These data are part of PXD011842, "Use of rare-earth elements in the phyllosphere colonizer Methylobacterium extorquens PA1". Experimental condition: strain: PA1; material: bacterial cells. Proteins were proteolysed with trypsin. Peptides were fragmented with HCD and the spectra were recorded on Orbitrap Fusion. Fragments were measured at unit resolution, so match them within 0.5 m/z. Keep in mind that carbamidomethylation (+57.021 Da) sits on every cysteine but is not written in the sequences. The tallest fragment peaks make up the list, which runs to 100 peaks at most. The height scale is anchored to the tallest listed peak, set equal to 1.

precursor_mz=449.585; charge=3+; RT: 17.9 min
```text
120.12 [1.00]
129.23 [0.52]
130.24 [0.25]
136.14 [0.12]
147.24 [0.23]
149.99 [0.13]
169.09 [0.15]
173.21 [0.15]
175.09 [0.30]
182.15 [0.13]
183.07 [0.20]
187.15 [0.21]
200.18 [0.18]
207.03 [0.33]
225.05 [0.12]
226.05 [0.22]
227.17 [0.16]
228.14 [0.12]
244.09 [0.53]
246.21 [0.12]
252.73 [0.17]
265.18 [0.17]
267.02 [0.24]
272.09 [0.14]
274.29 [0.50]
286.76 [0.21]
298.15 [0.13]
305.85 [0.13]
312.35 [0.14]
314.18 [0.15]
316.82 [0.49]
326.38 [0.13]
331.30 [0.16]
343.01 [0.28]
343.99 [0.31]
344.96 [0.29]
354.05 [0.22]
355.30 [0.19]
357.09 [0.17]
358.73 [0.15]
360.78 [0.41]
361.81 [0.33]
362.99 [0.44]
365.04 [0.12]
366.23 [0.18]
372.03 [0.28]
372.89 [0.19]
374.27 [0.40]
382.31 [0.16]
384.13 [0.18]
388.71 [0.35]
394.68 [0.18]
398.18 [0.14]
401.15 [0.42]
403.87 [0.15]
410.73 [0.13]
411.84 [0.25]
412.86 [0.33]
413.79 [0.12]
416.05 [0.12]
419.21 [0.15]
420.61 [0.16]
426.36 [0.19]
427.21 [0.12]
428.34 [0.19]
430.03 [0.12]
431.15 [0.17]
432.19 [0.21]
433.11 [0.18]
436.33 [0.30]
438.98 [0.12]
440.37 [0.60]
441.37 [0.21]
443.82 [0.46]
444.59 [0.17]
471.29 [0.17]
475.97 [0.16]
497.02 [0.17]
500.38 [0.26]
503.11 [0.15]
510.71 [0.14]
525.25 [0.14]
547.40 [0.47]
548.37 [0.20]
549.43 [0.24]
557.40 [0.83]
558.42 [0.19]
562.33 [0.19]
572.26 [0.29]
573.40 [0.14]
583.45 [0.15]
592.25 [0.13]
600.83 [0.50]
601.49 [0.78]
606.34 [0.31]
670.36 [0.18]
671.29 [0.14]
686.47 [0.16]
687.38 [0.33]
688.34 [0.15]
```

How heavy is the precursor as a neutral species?
The m/z less the proton mass (1.00728), all multiplied by 3, is 1345.733 Da.

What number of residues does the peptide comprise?
Length: 11 residues.

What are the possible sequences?
FRKDIDTVQPK, secure, 99%

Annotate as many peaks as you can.
120.12 F immonium; 244.09 y2; 274.29 b4++; 286.76 y5++; 343.99 y6++; 388.71 b6++; 401.15 y7++ or b10+++; 432.19 b3; 438.98 b7++; 443.82 precursor-H2O+++; 471.29 y4; 547.40 b4; 548.37 b4 isotope; 572.26 y5; 573.40 y5 isotope; 600.83 b10++ or y10++; 687.38 y6; 688.34 y6 isotope